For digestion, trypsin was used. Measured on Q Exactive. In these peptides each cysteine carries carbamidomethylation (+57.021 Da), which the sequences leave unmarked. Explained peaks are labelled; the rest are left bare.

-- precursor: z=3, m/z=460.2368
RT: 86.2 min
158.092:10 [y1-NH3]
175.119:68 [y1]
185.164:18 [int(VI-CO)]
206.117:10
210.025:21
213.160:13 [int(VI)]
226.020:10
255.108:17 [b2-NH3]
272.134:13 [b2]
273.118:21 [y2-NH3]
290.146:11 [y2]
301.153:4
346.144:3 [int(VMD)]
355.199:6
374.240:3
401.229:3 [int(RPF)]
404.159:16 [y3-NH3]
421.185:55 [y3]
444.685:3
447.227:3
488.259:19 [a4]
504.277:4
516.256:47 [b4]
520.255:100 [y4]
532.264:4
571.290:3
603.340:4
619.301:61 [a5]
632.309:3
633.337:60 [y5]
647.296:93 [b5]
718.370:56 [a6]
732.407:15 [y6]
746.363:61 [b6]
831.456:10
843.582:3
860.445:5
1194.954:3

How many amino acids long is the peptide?
11 amino acid residues.

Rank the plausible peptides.
DRPFMVIVMDR
P(correct): 99%
Also possible: none

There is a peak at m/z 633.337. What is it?
For m/z 633.337, the assignment is y5: the last 5 residues (IVMDR), charge 1+.

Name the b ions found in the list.
b2, b4, b5 and b6.